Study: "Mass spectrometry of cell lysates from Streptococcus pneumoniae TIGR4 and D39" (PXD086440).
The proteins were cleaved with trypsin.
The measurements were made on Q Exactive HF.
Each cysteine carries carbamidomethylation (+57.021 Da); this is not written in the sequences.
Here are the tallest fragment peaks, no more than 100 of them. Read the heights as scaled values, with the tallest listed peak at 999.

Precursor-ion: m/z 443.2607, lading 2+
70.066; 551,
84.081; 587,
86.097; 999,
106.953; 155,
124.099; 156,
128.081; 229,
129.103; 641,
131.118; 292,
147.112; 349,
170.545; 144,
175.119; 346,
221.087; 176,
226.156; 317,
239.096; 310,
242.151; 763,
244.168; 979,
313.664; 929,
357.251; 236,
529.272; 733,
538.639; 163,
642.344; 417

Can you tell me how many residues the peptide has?
Number of residues: 7.

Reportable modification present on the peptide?
None to report.

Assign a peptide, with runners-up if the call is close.
KREDLPK, 0.95

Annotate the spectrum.
m/z 70.066: P immonium
m/z 84.081: K-NH3 immonium
m/z 86.097: L/I immonium
m/z 129.103: y1-H2O
m/z 147.112: y1
m/z 226.156: y2-H2O
m/z 244.168: y2
m/z 357.251: y3
m/z 529.272: b4
m/z 642.344: b5

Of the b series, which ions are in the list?
b4 and b5.